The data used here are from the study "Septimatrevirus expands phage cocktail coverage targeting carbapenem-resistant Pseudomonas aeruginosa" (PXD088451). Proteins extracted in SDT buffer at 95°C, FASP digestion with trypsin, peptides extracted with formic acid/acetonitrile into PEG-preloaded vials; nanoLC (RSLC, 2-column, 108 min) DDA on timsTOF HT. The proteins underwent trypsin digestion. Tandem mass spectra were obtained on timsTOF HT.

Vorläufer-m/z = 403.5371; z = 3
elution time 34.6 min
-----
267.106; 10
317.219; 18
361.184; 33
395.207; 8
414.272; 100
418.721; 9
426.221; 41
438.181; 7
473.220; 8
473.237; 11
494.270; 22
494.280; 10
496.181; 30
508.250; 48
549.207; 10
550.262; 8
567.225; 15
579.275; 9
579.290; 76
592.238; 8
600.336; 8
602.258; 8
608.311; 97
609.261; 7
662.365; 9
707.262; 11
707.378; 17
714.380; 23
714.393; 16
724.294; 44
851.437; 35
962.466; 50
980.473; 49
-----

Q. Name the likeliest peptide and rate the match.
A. DIEHNDAPGLK (very high)

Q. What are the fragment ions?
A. 317.219 = y(3) | 414.272 = y(4) | 426.221 = y(8)++ | 438.181 = b(8)-NH3++ | 496.181 = EHND internal | 592.238 = b(5)-NH3 | 600.336 = y(6) | 609.261 = b(5) | 707.262 = b(6)-NH3 | 714.380 = y(7) | 724.294 = b(6) | 851.437 = y(8) | 962.466 = y(9)-H2O | 980.473 = y(9)

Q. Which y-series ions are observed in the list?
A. y3, y4, y6, y7, y8 and y9.

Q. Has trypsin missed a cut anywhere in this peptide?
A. Zero.

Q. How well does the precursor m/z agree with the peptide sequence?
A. Calculated m/z: 403.5350; error: +5.1 ppm.

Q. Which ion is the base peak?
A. The ion y(4) gives the peak at m/z 414.272; it corresponds to the last 4 residues (PGLK), charge 1+.